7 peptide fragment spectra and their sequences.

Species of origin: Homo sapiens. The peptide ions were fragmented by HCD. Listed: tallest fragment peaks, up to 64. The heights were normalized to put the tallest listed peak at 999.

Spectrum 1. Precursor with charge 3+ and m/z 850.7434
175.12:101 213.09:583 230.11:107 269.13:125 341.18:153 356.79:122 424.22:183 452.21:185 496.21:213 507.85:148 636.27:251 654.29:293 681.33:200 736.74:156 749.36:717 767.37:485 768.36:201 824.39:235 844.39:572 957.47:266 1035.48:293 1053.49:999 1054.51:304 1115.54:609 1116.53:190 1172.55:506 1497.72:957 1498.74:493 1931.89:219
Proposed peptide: HGDSVASLGTQPDLGSALYQENYK
Assignment confidence: strong
Monoisotopic mass: 2549.2034 Da | Precursor error: +1.9 ppm | Order not shown by the fragments: H1-V5, A6-S7, T10-Q11, P12-L14, S16-A17, Q20-E21, N22-K24
Fragment ions:
175.12 101 unassigned
213.09 583 int(PD)
230.11 107 int(TQ)
269.13 125 unassigned
341.18 153 unassigned
356.79 122 unassigned
424.22 183 y3
452.21 185 unassigned
496.21 213 b5
507.85 148 unassigned
636.27 251 b7-H2O
654.29 293 b7
681.33 200 y5
736.74 156 unassigned
749.36 717 y13^2
767.37 485 b8
768.36 201 unassigned
824.39 235 b9
844.39 572 y6
957.47 266 y7
1035.48 293 b11-H2O
1053.49 999 b11
1054.51 304 unassigned
1115.54 609 y9
1116.53 190 unassigned
1172.55 506 y10
1497.72 957 y13
1498.74 493 unassigned
1931.89 219 unassigned

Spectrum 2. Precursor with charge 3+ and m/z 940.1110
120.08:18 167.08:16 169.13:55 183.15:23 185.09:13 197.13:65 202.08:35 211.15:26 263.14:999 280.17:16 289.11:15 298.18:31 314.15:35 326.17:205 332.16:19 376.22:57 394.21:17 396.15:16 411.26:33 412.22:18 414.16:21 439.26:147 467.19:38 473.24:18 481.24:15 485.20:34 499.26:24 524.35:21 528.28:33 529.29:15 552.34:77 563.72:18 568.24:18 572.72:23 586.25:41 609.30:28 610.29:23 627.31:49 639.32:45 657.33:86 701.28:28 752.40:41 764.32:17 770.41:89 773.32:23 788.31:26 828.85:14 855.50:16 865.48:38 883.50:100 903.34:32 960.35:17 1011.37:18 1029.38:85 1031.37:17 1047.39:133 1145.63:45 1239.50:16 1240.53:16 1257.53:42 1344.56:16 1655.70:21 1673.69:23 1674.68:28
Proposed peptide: DPNSATDSDGSPLSNSQPSFPVEILPF
Assignment confidence: very strong
Monoisotopic mass: 2817.2981 Da | Precursor error: +4.6 ppm | Order not shown by the fragments: D1-S4, P12-L13, N15-Q17, P18-I24, P26-F27
Fragment ions:
120.08 18 immonium F
167.08 16 unassigned
169.13 55 int(PV-CO)
183.15 23 int(PL-CO)
185.09 13 a2
197.13 65 int(PV)
202.08 35 int(NS)
211.15 26 int(PL)
263.14 999 y2
280.17 16 int(SPL-H2O)
289.11 15 int(SNS)
298.18 31 int(SPL)
314.15 35 int(PSF-H2O)
326.17 205 int(PVE)
332.16 19 int(PSF)
376.22 57 y3
394.21 17 unassigned
396.15 16 b4-H2O
411.26 33 unassigned
412.22 18 int(PLSN)
414.16 21 b4
439.26 147 int(PVEI)
467.19 38 b5-H2O
473.24 18 int(FPVE)
481.24 15 unassigned
485.20 34 b5
499.26 24 int(PLSNS)
524.35 21 unassigned
528.28 33 int(PSFPV)
529.29 15 unassigned
552.34 77 int(PVEIL)
563.72 18 unassigned
568.24 18 b6-H2O
572.72 23 unassigned
586.25 41 b6
609.30 28 unassigned
610.29 23 unassigned
627.31 49 int(PLSNSQ)
639.32 45 unassigned
657.33 86 int(PSFPVE)
701.28 28 b7
752.40 41 unassigned
764.32 17 unassigned
770.41 89 unassigned
773.32 23 unassigned
788.31 26 b8
828.85 14 unassigned
855.50 16 unassigned
865.48 38 unassigned
883.50 100 unassigned
903.34 32 b9
960.35 17 b10
1011.37 18 unassigned
1029.38 85 b11-H2O
1031.37 17 unassigned
1047.39 133 b11
1145.63 45 y10
1239.50 16 unassigned
1240.53 16 unassigned
1257.53 42 b13
1344.56 16 b14
1655.70 21 unassigned
1673.69 23 b17
1674.68 28 b17+i

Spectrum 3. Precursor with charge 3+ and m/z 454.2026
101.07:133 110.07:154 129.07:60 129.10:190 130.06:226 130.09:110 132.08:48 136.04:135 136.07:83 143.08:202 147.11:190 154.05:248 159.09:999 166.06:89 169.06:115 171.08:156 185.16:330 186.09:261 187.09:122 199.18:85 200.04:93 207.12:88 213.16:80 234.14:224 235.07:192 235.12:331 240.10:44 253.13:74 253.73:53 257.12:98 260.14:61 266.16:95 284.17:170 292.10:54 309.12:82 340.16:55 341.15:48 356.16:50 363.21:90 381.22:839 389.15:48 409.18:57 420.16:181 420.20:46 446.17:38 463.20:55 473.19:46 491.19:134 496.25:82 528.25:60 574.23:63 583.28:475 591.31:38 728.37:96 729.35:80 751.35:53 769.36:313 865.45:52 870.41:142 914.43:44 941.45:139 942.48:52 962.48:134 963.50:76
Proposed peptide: SM[Oxidation]GQATWSDPHK
Assignment confidence: very strong
Monoisotopic mass: 1359.5877 Da | Precursor error: -1.3 ppm | Order not shown by the fragments: S1-M2
Fragment ions:
101.07 133 immonium Q
110.07 154 immonium H
129.07 60 unassigned
129.10 190 y1-H2O
130.06 226 unassigned
130.09 110 y1-NH3
132.08 48 unassigned
136.04 135 unassigned
136.07 83 unassigned
143.08 202 unassigned
147.11 190 y1
154.05 248 unassigned
159.09 999 immonium W
166.06 89 unassigned
169.06 115 unassigned
171.08 156 b2-CH4SO
185.16 330 unassigned
186.09 261 int(GQ)
187.09 122 unassigned
199.18 85 unassigned
200.04 93 unassigned
207.12 88 int(PH-CO)
213.16 80 unassigned
234.14 224 unassigned
235.07 192 b2
235.12 331 int(PH)
240.10 44 unassigned
253.13 74 unassigned
253.73 53 unassigned
257.12 98 int(GQA)
260.14 61 unassigned
266.16 95 y2-H2O
284.17 170 y2
292.10 54 b3
309.12 82 unassigned
340.16 55 unassigned
341.15 48 unassigned
356.16 50 b4-CH4SO
363.21 90 y3-H2O
381.22 839 y3
389.15 48 unassigned
409.18 57 unassigned
420.16 181 b4
420.20 46 unassigned
446.17 38 unassigned
463.20 55 a5
473.19 46 b5-H2O
491.19 134 b5
496.25 82 y4
528.25 60 unassigned
574.23 63 b6-H2O
583.28 475 y5
591.31 38 unassigned
728.37 96 unassigned
729.35 80 unassigned
751.35 53 y6-H2O
769.36 313 y6
865.45 52 unassigned
870.41 142 y7
914.43 44 unassigned
941.45 139 y8
942.48 52 unassigned
962.48 134 unassigned
963.50 76 unassigned

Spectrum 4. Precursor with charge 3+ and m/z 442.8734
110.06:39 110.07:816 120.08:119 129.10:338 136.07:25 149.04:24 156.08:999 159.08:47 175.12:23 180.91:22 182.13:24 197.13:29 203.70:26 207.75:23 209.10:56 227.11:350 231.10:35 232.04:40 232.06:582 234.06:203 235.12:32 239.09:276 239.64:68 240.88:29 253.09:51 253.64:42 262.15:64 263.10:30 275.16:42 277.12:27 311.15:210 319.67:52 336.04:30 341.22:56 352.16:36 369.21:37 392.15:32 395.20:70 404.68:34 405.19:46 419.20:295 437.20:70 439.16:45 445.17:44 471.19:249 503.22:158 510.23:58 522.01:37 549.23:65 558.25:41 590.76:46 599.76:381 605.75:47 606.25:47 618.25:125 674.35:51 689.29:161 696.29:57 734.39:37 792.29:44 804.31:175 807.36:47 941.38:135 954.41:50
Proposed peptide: KTGVHDADFEAH
Assignment confidence: very strong
Monoisotopic mass: 1325.6000 Da | Precursor error: -1.2 ppm | Order not shown by the fragments: G3-V4, F9-E10
Fragment ions:
110.06 39 unassigned
110.07 816 immonium H
120.08 119 immonium F
129.10 338 unassigned
136.07 25 unassigned
149.04 24 unassigned
156.08 999 y1
159.08 47 int(TG)
175.12 23 unassigned
180.91 22 unassigned
182.13 24 unassigned
197.13 29 unassigned
203.70 26 unassigned
207.75 23 unassigned
209.10 56 y2-H2O
227.11 350 y2
231.10 35 unassigned
232.04 40 unassigned
232.06 582 unassigned
234.06 203 unassigned
235.12 32 unassigned
239.09 276 unassigned
239.64 68 unassigned
240.88 29 unassigned
253.09 51 int(HD)
253.64 42 b5-NH3^2
262.15 64 b5^2
263.10 30 int(DF)
275.16 42 unassigned
277.12 27 int(FE)
311.15 210 b6-NH3^2
319.67 52 b6^2
336.04 30 unassigned
341.22 56 unassigned
352.16 36 int(VHD)
369.21 37 b4-NH3
392.15 32 unassigned
395.20 70 int(TGVH)
404.68 34 unassigned
405.19 46 unassigned
419.20 295 unassigned
437.20 70 parent-NH3^3
439.16 45 int(HDAD)
445.17 44 unassigned
471.19 249 y8^2
503.22 158 y4
510.23 58 unassigned
522.01 37 unassigned
549.23 65 y10^2
558.25 41 unassigned
590.76 46 y11-H2O^2
599.76 381 y11^2
605.75 47 unassigned
606.25 47 unassigned
618.25 125 y5
674.35 51 unassigned
689.29 161 y6
696.29 57 unassigned
734.39 37 unassigned
792.29 44 unassigned
804.31 175 y7
807.36 47 b8-NH3
941.38 135 y8
954.41 50 unassigned

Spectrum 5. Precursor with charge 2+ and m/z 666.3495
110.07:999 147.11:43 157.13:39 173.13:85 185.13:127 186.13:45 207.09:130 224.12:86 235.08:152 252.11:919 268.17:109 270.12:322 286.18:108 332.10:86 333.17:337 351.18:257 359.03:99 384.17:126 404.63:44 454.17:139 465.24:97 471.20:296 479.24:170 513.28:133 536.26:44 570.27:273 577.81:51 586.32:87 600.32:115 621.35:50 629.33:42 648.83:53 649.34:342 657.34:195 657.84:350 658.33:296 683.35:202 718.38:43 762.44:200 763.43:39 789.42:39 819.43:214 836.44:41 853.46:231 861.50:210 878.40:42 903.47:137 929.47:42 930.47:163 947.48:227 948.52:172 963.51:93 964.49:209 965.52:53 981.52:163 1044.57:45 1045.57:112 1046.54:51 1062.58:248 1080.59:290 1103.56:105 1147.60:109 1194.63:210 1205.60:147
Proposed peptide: HNVQGIIVSNHGG
Assignment confidence: very strong
Monoisotopic mass: 1330.6742 Da | Precursor error: +7.7 ppm | Order not shown by the fragments: none
Fragment ions:
110.07 999 immonium H
147.11 43 unassigned
157.13 39 unassigned
173.13 85 unassigned
185.13 127 unassigned
186.13 45 unassigned
207.09 130 unassigned
224.12 86 a2
235.08 152 b2-NH3
252.11 919 b2
268.17 109 unassigned
270.12 322 y3
286.18 108 unassigned
332.10 86 unassigned
333.17 337 b3-H2O
351.18 257 b3
359.03 99 unassigned
384.17 126 y4
404.63 44 unassigned
454.17 139 y5-NH3
465.24 97 unassigned
471.20 296 y5
479.24 170 b4
513.28 133 unassigned
536.26 44 b5
570.27 273 y6
577.81 51 unassigned
586.32 87 unassigned
600.32 115 b11^2
621.35 50 a6
629.33 42 unassigned
648.83 53 unassigned
649.34 342 b6
657.34 195 parent-H2O^2
657.84 350 parent-NH3^2
658.33 296 unassigned
683.35 202 y7
718.38 43 unassigned
762.44 200 b7
763.43 39 unassigned
789.42 39 unassigned
819.43 214 unassigned
836.44 41 y9-NH3
853.46 231 y9
861.50 210 b8
878.40 42 unassigned
903.47 137 unassigned
929.47 42 unassigned
930.47 163 unassigned
947.48 227 unassigned
948.52 172 unassigned
963.51 93 y10-H2O
964.49 209 y10-NH3
965.52 53 unassigned
981.52 163 y10
1044.57 45 b10-H2O
1045.57 112 unassigned
1046.54 51 unassigned
1062.58 248 b10
1080.59 290 y11
1103.56 105 unassigned
1147.60 109 unassigned
1194.63 210 y12
1205.60 147 unassigned

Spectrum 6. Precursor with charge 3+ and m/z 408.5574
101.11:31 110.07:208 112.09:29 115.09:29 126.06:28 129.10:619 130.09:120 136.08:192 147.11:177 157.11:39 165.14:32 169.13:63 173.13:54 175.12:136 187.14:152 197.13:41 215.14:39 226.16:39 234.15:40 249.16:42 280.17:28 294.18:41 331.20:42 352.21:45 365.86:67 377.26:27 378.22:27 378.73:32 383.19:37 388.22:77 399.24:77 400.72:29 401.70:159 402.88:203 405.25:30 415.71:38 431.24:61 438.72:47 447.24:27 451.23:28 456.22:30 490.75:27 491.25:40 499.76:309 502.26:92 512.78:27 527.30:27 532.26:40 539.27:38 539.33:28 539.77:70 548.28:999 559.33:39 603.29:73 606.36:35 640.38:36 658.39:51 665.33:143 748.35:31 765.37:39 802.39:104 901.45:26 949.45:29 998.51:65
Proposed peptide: KPPVHYNGPSK
Assignment confidence: very strong
Monoisotopic mass: 1222.6459 Da | Precursor error: +3.7 ppm | Order not shown by the fragments: none
Fragment ions:
101.11 31 a1
110.07 208 immonium H
112.09 29 unassigned
115.09 29 unassigned
126.06 28 unassigned
129.10 619 y1-H2O
130.09 120 y1-NH3
136.08 192 immonium Y
147.11 177 y1
157.11 39 unassigned
165.14 32 unassigned
169.13 63 int(PV-CO)
173.13 54 unassigned
175.12 136 unassigned
187.14 152 unassigned
197.13 41 int(PV)
215.14 39 unassigned
226.16 39 b2
234.15 40 y2
249.16 42 unassigned
280.17 28 b5^2
294.18 41 int(PPV)
331.20 42 y3
352.21 45 unassigned
365.86 67 y10^3
377.26 27 unassigned
378.22 27 unassigned
378.73 32 unassigned
383.19 37 unassigned
388.22 77 y4
399.24 77 unassigned
400.72 29 unassigned
401.70 159 y7^2
402.88 203 parent-NH3^3
405.25 30 b4-NH3
415.71 38 unassigned
431.24 61 int(PPVH)
438.72 47 b8-NH3^2
447.24 27 b8^2
451.23 28 y8^2
456.22 30 unassigned
490.75 27 y9-H2O^2
491.25 40 y9-NH3^2
499.76 309 y9^2
502.26 92 y5
512.78 27 unassigned
527.30 27 unassigned
532.26 40 unassigned
539.27 38 b10^2
539.33 28 unassigned
539.77 70 y10-NH3^2
548.28 999 y10^2
559.33 39 b5
603.29 73 unassigned
606.36 35 unassigned
640.38 36 unassigned
658.39 51 unassigned
665.33 143 y6
748.35 31 unassigned
765.37 39 unassigned
802.39 104 y7
901.45 26 y8
949.45 29 unassigned
998.51 65 y9

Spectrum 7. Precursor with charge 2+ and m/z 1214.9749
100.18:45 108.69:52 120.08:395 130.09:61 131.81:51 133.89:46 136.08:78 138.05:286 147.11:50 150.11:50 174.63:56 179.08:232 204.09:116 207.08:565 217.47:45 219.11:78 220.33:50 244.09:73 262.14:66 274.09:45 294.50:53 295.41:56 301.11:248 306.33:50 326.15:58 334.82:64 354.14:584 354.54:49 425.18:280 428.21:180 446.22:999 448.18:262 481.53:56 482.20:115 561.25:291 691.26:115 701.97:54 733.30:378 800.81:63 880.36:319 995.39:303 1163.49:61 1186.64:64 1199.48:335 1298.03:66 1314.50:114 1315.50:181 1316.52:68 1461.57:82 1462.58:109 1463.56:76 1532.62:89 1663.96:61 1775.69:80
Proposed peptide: [Carbamyl]-YFAGGDAGDAFDGFDFGDDPSDK
Assignment confidence: very strong
Monoisotopic mass: 2427.9404 Da | Precursor error: -2.1 ppm | Order not shown by the fragments: G5-D6, A7-D9, G13-F14, G17-D18, P20-S21
Fragment ions:
100.18 45 unassigned
108.69 52 unassigned
120.08 395 immonium F
130.09 61 y1-NH3
131.81 51 unassigned
133.89 46 unassigned
136.08 78 immonium Y
138.05 286 unassigned
147.11 50 y1
150.11 50 unassigned
174.63 56 unassigned
179.08 232 a1
204.09 116 unassigned
207.08 565 b1
217.47 45 unassigned
219.11 78 int(FA)
220.33 50 unassigned
244.09 73 int(GDA)
262.14 66 y2
274.09 45 unassigned
294.50 53 unassigned
295.41 56 unassigned
301.11 248 int(AGGD)
306.33 50 unassigned
326.15 58 a2
334.82 64 unassigned
354.14 584 b2
354.54 49 unassigned
425.18 280 b3
428.21 180 y4-H2O
446.22 999 y4
448.18 262 unassigned
481.53 56 unassigned
482.20 115 b4
561.25 291 y5
691.26 115 unassigned
701.97 54 unassigned
733.30 378 y7
800.81 63 unassigned
880.36 319 y8
995.39 303 y9
1163.49 61 unassigned
1186.64 64 unassigned
1199.48 335 y11
1298.03 66 unassigned
1314.50 114 y12
1315.50 181 y12+i
1316.52 68 unassigned
1461.57 82 y13
1462.58 109 y13+i
1463.56 76 unassigned
1532.62 89 y14
1663.96 61 unassigned
1775.69 80 y17